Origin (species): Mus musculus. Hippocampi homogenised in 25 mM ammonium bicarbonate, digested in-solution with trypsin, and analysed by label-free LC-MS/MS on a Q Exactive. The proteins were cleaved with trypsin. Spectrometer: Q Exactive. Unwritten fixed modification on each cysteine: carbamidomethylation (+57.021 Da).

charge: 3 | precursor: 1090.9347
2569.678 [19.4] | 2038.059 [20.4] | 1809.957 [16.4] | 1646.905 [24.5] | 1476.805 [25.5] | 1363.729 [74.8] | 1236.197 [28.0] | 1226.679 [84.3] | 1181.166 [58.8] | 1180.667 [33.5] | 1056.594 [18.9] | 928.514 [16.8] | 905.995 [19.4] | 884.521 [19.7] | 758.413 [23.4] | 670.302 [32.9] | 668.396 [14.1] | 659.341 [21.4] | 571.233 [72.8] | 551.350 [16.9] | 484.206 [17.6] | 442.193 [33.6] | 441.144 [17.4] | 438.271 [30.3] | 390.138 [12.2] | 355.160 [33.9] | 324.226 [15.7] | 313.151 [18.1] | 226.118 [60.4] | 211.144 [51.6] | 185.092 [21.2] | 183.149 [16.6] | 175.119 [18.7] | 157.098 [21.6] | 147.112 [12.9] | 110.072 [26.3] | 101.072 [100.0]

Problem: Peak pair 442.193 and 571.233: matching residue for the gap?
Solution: The spacing comes out at 129.040. That corresponds to glutamate (E), residue mass 129.043.

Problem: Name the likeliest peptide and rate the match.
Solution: SPQEEVLQPLINLYGLLHGLQAVVVQQER (prob. 99%)

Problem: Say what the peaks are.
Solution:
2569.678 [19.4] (?) | 2038.059 [20.4] (?) | 1809.957 [16.4] (?) | 1646.905 [24.5] (y(15)) | 1476.805 [25.5] (y(13)) | 1363.729 [74.8] (y(12)) | 1236.197 [28.0] (y(22)-NH3 2+) | 1226.679 [84.3] (y(11)) | 1181.166 [58.8] (y(21) 2+ isotope) | 1180.667 [33.5] (y(21) 2+) | 1056.594 [18.9] (y(9)) | 928.514 [16.8] (y(8)) | 905.995 [19.4] (?) | 884.521 [19.7] (?) | 758.413 [23.4] (y(6)) | 670.302 [32.9] (b(6)) | 668.396 [14.1] (?) | 659.341 [21.4] (y(5)) | 571.233 [72.8] (b(5)) | 551.350 [16.9] (internal-PLINL) | 484.206 [17.6] (?) | 442.193 [33.6] (b(4)) | 441.144 [17.4] (?) | 438.271 [30.3] (internal-VLQP) | 390.138 [12.2] (?) | 355.160 [33.9] (internal-PQE) | 324.226 [15.7] (internal-PLI) | 313.151 [18.1] (b(3)) | 226.118 [60.4] (internal-PQ) | 211.144 [51.6] (internal-PL) | 185.092 [21.2] (b(2)) | 183.149 [16.6] (internal-PL-CO) | 175.119 [18.7] (y(1)) | 157.098 [21.6] (a(2)) | 147.112 [12.9] (?) | 110.072 [26.3] (immonium H) | 101.072 [100.0] (immonium Q)

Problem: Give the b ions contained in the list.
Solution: b2, b3, b4, b5 and b6.